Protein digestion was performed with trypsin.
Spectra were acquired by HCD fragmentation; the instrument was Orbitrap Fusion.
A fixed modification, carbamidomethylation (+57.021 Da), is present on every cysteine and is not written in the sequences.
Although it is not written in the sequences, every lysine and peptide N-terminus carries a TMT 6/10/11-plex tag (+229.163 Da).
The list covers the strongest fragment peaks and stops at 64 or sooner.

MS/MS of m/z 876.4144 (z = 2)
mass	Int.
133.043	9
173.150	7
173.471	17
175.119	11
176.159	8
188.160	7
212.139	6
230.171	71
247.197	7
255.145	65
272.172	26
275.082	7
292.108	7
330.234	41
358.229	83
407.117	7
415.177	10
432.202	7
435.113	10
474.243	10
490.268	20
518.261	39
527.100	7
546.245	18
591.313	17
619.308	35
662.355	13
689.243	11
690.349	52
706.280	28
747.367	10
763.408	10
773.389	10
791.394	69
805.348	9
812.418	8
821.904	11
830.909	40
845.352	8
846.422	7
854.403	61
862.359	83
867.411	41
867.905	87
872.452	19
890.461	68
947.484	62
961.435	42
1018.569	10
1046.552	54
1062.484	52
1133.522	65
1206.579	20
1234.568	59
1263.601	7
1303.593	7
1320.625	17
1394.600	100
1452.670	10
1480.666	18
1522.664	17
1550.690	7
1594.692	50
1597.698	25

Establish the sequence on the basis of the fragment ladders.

Precursor m/z 876.4144, charge 2+, neutral mass 1750.814 Da.

y-ion ladder, read starting at the C-terminus, from H2O plus a proton (19.018):
y1 175.119: +156.101 = R
y2 272.172: +97.053 = P
y3 432.202: +160.030 = C(+57.02)
y 546.245: +114.043 = a gap consistent with N, or G + G
y 706.280: +160.035 = C(+57.02)
y 805.348: +99.068 = V
y 862.359: +57.011 = G
y 961.435: +99.076 = V
y 1062.484: +101.049 = T
y 1133.522: +71.038 = A
y 1234.568: +101.046 = T
y 1394.600: +160.032 = C(+57.02)
Delta mass, final y ion to intact peptide (MH+): 357.22 = Q with the terminal +229.16

Starting from a proton (1.007), the b series reads from the N-terminus:
b1 358.229: +357.222 = Q with the terminal +229.16
b2 518.261: +160.032 = C(+57.02)
b3 619.308: +101.047 = T
b4 690.349: +71.041 = A
b5 791.394: +101.045 = T
b6 890.461: +99.067 = V
b7 947.484: +57.023 = G
b8 1046.552: +99.068 = V
b9 1206.579: +160.027 = C(+57.02)
b10 1263.601: +57.022 = G
b11 1320.625: +57.024 = G
b12 1480.666: +160.041 = C(+57.02)
Going from the last b ion to the whole peptide (MH+ minus water): 253.14 = a mass that would fit P + R

Assigned peptide QCTATVGVCGGCPR, theoretical mass 1750.812 Da.

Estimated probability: 0.99
Peak annotations: 175.119 = y(1), 272.172 = y(2), 432.202 = y(3), 546.245 = y(5), 706.280 = y(6), 805.348 = y(7), 862.359 = y(8), 961.435 = y(9), 1062.484 = y(10), 1133.522 = y(11), 1234.568 = y(12), 1394.600 = y(13), 358.229 = b(1), 518.261 = b(2), 619.308 = b(3), 690.349 = b(4), 791.394 = b(5), 890.461 = b(6), 947.484 = b(7), 1046.552 = b(8), 1206.579 = b(9), 1263.601 = b(10), 1320.625 = b(11), 1480.666 = b(12), 255.145 = y(2)-NH3, 415.177 = y(3)-NH3, 773.389 = b(5)-H2O, 872.452 = b(6)-H2O, 1303.593 = b(11)-NH3, 330.234 = a(1), 490.268 = a(2), 591.313 = a(3), 662.355 = a(4), 1452.670 = a(12), 867.411 = precursor-H2O 2+, 867.905 = precursor-NH3 2+, 275.082 = int(CGG), 435.113 = int(CGGC), 133.043 = Imm-C(cam), 230.171 = intact tag